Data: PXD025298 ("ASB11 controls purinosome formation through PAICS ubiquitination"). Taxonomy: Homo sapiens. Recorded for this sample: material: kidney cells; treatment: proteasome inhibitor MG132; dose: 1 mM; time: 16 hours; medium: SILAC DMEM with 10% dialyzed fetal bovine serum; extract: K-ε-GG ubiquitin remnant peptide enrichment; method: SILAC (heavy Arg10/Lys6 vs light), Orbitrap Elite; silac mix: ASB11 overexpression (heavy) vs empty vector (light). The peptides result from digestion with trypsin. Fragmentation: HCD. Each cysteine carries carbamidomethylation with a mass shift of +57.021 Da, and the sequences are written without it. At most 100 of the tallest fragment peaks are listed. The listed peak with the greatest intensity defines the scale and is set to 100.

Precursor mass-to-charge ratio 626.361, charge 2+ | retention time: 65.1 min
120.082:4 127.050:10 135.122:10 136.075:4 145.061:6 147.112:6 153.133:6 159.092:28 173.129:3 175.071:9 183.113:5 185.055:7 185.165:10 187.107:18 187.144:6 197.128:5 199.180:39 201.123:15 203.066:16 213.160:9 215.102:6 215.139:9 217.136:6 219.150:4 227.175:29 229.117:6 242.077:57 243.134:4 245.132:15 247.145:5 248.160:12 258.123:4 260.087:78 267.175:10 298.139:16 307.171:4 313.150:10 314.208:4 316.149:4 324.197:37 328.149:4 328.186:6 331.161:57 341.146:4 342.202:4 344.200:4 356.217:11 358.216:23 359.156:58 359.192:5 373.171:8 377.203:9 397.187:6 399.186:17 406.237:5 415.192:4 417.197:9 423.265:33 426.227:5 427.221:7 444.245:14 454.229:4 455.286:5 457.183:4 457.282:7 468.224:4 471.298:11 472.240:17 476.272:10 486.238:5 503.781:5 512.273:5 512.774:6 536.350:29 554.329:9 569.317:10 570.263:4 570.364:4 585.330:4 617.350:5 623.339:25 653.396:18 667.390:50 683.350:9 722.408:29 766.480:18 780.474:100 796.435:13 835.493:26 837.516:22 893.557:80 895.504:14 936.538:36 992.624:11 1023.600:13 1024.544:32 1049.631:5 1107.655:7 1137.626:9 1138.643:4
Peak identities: 127.050 -> b2-H2O+, 135.122 -> y1-H2O+, 145.061 -> b2+, 153.133 -> y1+, 175.071 -> int(SD-CO), 185.055 -> int(SD-H2O), 185.165 -> int(VI-CO), 187.107 -> int(DV-CO), 199.180 -> int(II-CO), 203.066 -> int(SD), 213.160 -> int(VI), 215.102 -> int(DV), 217.136 -> int(IM-CO), 227.175 -> int(II), 242.077 -> b3-H2O+, 245.132 -> int(IM), 260.087 -> b3+, 267.175 -> y2+, 307.171 -> y3-NH3+, 324.197 -> y3+, 328.186 -> int(DVI), 331.161 -> a4+, 341.146 -> b4-H2O+, 344.200 -> int(MLV), 358.216 -> int(IIM), 359.156 -> b4+, 406.237 -> y4-NH3+, 423.265 -> y4+, 444.245 -> a5+, 454.229 -> b5-H2O+, 457.282 -> int(VIIM), 471.298 -> int(IIML), 472.240 -> b5+, 536.350 -> y5+, 554.329 -> y10++, 585.330 -> b6+, 617.350 -> precursor-H2O++, 667.390 -> y6+, 780.474 -> y7+, 893.557 -> y8+, 992.624 -> y9+, 1107.655 -> y10+
Best candidate: GSDVIIMLVGNK[+6.0201] - high
Mods: a heavy SILAC label on K12
Chemical formula: C48[13C]6H96N14O17S
Monoisotopic mass: 1250.7000 Da
Explained intensity: 62%
Bond coverage: 10 of 11
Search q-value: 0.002
Neutral mass: 1250.707 Da
Order not fixed by the main ion series: G1-S2